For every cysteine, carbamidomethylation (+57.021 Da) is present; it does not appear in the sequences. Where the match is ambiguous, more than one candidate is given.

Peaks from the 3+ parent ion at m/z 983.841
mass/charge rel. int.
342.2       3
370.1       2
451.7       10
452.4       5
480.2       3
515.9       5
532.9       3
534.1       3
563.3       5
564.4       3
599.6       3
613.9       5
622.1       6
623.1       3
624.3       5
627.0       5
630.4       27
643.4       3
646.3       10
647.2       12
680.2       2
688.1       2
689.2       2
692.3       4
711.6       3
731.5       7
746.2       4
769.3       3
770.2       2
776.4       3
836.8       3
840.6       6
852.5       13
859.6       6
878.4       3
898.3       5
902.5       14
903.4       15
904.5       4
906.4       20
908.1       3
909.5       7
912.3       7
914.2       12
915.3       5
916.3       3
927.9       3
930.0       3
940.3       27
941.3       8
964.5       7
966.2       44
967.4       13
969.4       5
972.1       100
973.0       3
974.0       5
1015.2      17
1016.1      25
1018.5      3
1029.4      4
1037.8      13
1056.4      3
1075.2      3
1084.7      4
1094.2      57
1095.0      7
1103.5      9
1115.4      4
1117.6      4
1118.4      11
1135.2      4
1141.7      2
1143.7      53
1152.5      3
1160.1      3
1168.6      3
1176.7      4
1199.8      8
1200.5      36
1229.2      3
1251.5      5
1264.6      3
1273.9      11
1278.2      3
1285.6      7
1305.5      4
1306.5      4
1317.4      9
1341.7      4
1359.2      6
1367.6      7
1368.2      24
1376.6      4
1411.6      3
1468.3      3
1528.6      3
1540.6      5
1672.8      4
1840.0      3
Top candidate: QSTSFLVLQEILESDGKGDPNKPSGFR (confidence 99%)
Theoretical neutral mass: 2948.4880 Da | Intensity explained: 33% | Bond coverage: 11 of 26 | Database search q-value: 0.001 | Organism: Mus musculus | Neutral mass: 2948.501 Da
Fragment assignments:
1094.2 y20²⁺
1143.7 y21²⁺
1200.5 y22²⁺
630.4 y12²⁺
906.4 y25-H2O³⁺
902.5 y8
1037.8 y19²⁺
852.5 y16²⁺
647.2 b6-NH3
1273.9 y23²⁺
646.3 b6-H2O
451.7 y8²⁺
1317.4 y24²⁺
731.5 y14²⁺
563.3 y5

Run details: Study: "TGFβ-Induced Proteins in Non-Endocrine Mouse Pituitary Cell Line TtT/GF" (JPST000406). Species sampled: Mus musculus. Experimental condition: strain: TtT/GF; material: cultured cells; silac mix: vehicle (light) and SB431542 TGFβ receptor I inhibitor (heavy); fraction: fraction 5. Peptides were produced with trypsin as the protease. Analysis was carried out on LTQ Orbitrap. Fragment m/z values are accurate only to about 0.5.